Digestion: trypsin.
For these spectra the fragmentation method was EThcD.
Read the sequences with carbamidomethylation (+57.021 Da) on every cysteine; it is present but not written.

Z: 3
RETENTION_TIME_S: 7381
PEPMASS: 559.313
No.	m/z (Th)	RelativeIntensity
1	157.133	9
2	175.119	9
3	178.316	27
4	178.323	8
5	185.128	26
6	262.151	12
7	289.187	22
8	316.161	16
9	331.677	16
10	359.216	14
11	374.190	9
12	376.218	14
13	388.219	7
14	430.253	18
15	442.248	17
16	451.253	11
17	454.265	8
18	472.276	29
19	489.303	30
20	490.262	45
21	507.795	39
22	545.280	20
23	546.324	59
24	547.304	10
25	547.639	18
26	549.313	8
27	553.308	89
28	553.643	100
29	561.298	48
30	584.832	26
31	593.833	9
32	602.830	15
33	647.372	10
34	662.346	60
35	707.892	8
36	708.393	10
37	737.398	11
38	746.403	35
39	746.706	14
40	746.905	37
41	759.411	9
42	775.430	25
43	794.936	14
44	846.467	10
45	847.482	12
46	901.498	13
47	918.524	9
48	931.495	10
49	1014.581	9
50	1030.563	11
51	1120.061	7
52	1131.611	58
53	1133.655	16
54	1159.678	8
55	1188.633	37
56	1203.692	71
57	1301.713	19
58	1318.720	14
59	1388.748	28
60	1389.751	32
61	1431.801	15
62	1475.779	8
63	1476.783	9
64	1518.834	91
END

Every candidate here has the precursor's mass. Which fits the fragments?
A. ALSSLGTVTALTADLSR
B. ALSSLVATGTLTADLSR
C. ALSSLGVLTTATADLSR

A
Matches among the b, y, c and z ions: 36 for A, 30 for B and 27 for C.

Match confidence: near certain
Assignments: 175.12: y1, 262.15: y2, 490.26: y4, 561.30: y5, 662.35: y6, 331.68: y6++, 775.43: y7, 388.22: y7++, 846.47: y8, 602.83: y12++, 746.40: y15++, 359.22: z3, 545.28: z5, 759.41: z7, 931.50: z9, 1030.56: z10, 1131.61: z11, 1188.63: z12, 1388.75: z14, 1475.78: z15, 794.94: z16++, 185.13: b2, 472.28: b5, 901.50: b10, 1014.58: b11, 289.19: c3, 376.22: c4, 489.30: c5, 546.32: c6, 647.37: c7, 847.48: c9, 918.52: c10, 1203.69: c13, 1318.72: c14, 1431.80: c15, 1518.83: c16, 737.40: y15-H2O++, 1389.75: z14+H, 1476.78: z15+H, 454.27: b5-H2O, 157.13: a2, 553.31: p-H2O+++, 553.64: p-H2O+++ M+1, 746.91: y15++ M+1